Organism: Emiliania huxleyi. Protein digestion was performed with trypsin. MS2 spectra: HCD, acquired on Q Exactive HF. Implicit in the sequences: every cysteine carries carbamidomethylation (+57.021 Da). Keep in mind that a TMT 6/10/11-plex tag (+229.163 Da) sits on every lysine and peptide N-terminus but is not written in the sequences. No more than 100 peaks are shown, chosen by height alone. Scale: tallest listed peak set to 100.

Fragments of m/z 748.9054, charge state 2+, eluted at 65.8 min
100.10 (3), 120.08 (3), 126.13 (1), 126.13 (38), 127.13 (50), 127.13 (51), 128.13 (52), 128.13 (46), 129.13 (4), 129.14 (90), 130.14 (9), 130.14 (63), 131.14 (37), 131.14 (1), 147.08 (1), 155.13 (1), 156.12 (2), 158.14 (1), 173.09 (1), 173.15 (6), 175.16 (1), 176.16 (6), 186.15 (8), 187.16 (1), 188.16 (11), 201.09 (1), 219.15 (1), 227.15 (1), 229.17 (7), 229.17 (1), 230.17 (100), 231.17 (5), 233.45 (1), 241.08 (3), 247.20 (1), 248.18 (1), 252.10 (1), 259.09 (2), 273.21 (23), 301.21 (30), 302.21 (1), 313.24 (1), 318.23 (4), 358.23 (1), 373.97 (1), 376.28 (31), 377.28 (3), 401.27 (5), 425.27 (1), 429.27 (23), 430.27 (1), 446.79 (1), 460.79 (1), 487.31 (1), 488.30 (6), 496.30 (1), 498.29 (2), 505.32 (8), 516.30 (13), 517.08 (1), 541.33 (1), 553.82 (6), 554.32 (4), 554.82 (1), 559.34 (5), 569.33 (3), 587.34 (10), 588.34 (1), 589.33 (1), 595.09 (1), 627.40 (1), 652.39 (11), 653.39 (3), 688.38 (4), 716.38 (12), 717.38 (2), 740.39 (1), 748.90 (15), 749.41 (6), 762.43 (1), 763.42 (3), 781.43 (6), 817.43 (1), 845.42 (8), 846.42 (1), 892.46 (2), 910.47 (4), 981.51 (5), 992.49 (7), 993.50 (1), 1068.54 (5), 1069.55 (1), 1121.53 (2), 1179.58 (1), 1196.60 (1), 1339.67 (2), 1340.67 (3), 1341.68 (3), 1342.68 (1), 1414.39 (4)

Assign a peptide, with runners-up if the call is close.
AQSAEEFEK (firm, 99%)

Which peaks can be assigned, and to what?
376.28 [y1], 505.32 [y2], 652.39 [y3], 781.43 [y4], 910.47 [y5], 981.51 [y6], 1068.54 [y7], 1196.60 [y8], 301.21 [b1], 429.27 [b2], 516.30 [b3], 587.34 [b4], 716.38 [b5], 845.42 [b6], 992.49 [b7], 1121.53 [b8], 487.31 [y2-H2O], 763.42 [y4-H2O], 892.46 [y5-H2O], 1179.58 [y8-NH3], 498.29 [b3-H2O], 569.33 [b4-H2O], 273.21 [a1], 401.27 [a2], 488.30 [a3], 559.34 [a4], 688.38 [a5], 817.43 [a6], 740.39 [prec-NH3 2+], 748.90 [prec 2+], 173.09 [internal AE-CO], 201.09 [internal AE], 241.08 [internal EE-H2O], 259.09 [internal EE], 120.08 [imm F], 230.17 [tag ion], 126.13 [reporter], 126.13 [reporter], 127.13 [reporter], 127.13 [reporter], 128.13 [reporter], 128.13 [reporter], 129.13 [reporter], 129.14 [reporter], 130.14 [reporter], 130.14 [reporter], 131.14 [reporter], 131.14 [reporter], 231.17 [tag ion isotope], 302.21 [b1 isotope], 377.28 [y1 isotope], 430.27 [b2 isotope], 588.34 [b4 isotope], 653.39 [y3 isotope], 717.38 [b5 isotope], 749.41 [prec 2+ isotope], 846.42 [b6 isotope], 993.50 [b7 isotope], 1069.55 [y7 isotope]

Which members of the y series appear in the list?
y1, y2, y3, y4, y5, y6, y7 and y8.

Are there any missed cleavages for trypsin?
The peptide contains none.